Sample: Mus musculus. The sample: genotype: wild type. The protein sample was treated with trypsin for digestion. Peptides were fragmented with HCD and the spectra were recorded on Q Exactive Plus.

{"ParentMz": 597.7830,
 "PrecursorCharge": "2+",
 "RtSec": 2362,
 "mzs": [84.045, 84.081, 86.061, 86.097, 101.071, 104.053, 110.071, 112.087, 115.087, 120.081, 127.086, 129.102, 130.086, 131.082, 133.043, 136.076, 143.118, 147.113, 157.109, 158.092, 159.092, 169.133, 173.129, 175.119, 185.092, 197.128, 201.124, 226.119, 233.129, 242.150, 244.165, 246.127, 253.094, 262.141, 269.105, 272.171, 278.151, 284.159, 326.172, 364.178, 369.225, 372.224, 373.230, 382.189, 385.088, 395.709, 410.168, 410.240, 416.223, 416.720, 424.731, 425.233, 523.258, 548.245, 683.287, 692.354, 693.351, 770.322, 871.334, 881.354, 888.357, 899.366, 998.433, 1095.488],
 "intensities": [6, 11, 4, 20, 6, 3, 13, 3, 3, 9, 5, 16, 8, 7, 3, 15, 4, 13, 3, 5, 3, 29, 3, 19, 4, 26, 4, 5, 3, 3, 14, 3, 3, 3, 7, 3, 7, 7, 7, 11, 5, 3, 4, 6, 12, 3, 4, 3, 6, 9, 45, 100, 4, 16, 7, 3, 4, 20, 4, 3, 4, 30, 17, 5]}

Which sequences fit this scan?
{"VPVESC(cam)GQYR": "99%"}

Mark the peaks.
b4 425.233 | y7 899.366 | a2 169.133 | b2 197.128 | y6 770.322 | y1 175.119 | y8 998.433 | y9++ 548.245 | immonium Y 136.076 | int PVE 326.172 | y5 683.287 | immonium Q 101.071 | immonium E-H2O 84.045 | y9 1095.488 | y1-NH3 158.092 | y4 523.258 | y1-H2O 157.109 | immonium R-NH3 112.087 | y7-H2O 881.354 | immonium C(cam) 133.043

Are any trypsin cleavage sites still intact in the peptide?
Missed sites: 0.

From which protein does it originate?
Plexin-A4 (Plxna4, Q80UG2), residues 504 to 513.